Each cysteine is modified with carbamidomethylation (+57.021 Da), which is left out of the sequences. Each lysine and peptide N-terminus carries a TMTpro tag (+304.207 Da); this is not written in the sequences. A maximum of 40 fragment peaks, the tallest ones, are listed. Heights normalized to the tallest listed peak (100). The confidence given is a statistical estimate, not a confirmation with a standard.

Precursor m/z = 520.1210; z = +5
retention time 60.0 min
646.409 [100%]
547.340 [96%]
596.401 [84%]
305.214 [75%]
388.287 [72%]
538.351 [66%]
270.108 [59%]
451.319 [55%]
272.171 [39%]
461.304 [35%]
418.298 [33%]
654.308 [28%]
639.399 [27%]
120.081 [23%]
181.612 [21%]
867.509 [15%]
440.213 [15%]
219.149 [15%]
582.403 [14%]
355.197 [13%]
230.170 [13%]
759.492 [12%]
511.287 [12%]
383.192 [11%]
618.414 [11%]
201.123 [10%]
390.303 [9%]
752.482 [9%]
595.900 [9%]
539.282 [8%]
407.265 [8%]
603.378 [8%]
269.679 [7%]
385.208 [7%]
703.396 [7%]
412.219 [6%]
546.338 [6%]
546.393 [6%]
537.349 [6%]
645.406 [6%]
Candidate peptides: {"IEVIKPGDLGVDLTSK": "99%"}
Formula: C99[13C]21H205N21[15N]6O34
Calculated mass: 2595.5669 Da
Precursor mass error: +0.7 ppm
Explained intensity: 68%
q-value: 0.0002
Source protein: Electron transfer flavoprotein subunit beta (ETFB, P38117)
Organism: Homo sapiens
Neutral mass: 2595.569 Da
Residues whose order the peaks leave open: P6-V11
Matched peaks:
269.68	y2++
270.11	int(PGD)
305.21	cleaved tag
383.19	int(PGDL)
385.21	int(DLGV)
390.30	a1
418.30	b1
440.21	int(PGDLG)
451.32	y1
538.35	y2
539.28	int(PGDLGV)
546.39	int(IK)
547.34	b2
596.40	b5++
618.41	a3
639.40	y3
646.41	b3
703.40	y11++
752.48	y4
759.49	b4
867.51	y5

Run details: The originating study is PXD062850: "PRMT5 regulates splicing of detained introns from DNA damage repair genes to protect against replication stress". Species of origin: Homo sapiens. The sample: material: Merkel cell carcinoma cells. The digestion used trypsin. For these measurements the instrument was Orbitrap Eclipse and fragmentation was done by HCD.